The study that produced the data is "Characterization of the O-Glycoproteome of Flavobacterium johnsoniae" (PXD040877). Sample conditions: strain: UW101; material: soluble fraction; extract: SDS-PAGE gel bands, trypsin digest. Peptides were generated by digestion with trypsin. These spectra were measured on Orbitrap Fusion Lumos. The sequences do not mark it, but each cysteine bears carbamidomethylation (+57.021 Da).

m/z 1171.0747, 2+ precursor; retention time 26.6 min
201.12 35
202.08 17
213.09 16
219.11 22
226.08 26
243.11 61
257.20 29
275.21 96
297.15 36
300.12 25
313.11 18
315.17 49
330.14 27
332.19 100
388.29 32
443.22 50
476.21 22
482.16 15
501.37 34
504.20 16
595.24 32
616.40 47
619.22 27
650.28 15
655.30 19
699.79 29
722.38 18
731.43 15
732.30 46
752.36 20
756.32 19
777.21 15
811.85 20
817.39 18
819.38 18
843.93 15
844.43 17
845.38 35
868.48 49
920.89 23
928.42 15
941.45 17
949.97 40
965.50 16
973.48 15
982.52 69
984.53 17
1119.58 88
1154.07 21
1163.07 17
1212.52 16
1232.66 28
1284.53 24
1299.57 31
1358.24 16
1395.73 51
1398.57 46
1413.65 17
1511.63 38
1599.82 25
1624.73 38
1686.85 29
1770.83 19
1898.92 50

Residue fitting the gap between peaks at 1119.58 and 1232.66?
Delta = 113.08; match: leucine or isoleucine (L/I) (residue mass 113.08).

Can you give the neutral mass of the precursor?
The neutral mass is 2340.135 Da, from (m/z − 1.00728) × 2.

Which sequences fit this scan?
LSNQPDSGFYLHNHDDLIKK - confident, 99%

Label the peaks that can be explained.
201.12 b2; 202.08 int. SN; 213.09 int. PD; 243.11 int. NQ; 257.20 y2-18; 275.21 y2; 297.15 b3-18; 300.12 int. PDS; 315.17 b3; 330.14 int. SNQ; 388.29 y3; 443.22 b4; 482.16 int. NHDD; 501.37 y4; 616.40 y5; 655.30 b6; 731.43 y6; 843.93 y14^2; 844.43 y14^2 13C; 868.48 y7; 920.89 b16^2; 928.42 b9-18; 941.45 y16-17^2; 949.97 y16^2; 965.50 y8-17; 982.52 y8; 1119.58 y9; 1232.66 y10; 1395.73 y11; 1599.82 y13; 1686.85 y14; 1898.92 y16

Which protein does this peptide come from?
Acyl-protein synthetase LuxE domain-containing protein (Fjoh_0548, A5FMH9), residues 144 to 163.